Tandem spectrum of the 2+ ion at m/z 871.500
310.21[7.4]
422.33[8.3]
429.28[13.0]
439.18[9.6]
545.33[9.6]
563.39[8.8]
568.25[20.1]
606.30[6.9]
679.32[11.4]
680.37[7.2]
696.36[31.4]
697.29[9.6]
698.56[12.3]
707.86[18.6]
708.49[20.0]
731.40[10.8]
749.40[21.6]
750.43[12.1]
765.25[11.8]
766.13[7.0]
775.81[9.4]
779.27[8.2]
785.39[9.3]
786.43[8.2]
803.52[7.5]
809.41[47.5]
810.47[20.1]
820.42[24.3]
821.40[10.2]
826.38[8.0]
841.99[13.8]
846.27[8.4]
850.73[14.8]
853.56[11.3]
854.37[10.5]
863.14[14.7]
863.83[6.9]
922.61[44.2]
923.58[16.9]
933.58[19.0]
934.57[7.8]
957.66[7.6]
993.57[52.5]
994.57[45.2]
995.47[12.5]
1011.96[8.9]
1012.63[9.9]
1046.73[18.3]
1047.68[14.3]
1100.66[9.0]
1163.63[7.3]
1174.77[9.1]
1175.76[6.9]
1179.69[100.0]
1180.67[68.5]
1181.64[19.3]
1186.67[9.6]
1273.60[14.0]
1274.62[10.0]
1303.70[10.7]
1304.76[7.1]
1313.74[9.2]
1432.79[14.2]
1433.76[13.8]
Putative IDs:
1. VLDTK[+6.0201]WALLQEQGTK[+6.0201] (very high, 99%)
Modifications: a heavy SILAC label on K5 and a heavy SILAC label on K15; Chemical formula: C66[13C]12H128N20O24; Explained intensity: 63%; Cleavages seen: 8 of 14; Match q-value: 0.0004
Assignments: b3-H2O at 310.21; y4-NH3 at 422.33; b4 at 429.28; y4 at 439.18; b5-H2O at 545.33; b5 at 563.39; y5 at 568.25; y6-NH3 at 679.32; y6 at 696.36; y6 isotope at 697.29; b6-H2O at 731.40; b6 at 749.40; b6 isotope at 750.43; b7-NH3 at 803.52; y7 at 809.41; y7 isotope at 810.47; b7 at 820.42; b7 isotope at 821.40; y8 at 922.61; y8 isotope at 923.58; b8 at 933.58; b8 isotope at 934.57; y9 at 993.57; b9 at 1046.73; b9 isotope at 1047.68; b10 at 1174.77; b10 isotope at 1175.76; y10 at 1179.69; y10 isotope at 1180.67; b11 at 1303.70; b11 isotope at 1304.76; y11 at 1313.74

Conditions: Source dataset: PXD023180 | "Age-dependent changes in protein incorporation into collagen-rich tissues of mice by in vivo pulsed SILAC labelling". organism=Mus musculus. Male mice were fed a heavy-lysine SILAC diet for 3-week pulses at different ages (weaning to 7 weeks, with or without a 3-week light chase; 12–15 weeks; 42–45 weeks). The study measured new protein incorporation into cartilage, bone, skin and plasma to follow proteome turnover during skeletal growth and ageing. Experimental condition: treatment: pulsed SILAC heavy lysine diet. The protease here was trypsin. Tandem mass spectra were obtained by CID. The fragment scans are low resolution (about ±0.5 m/z).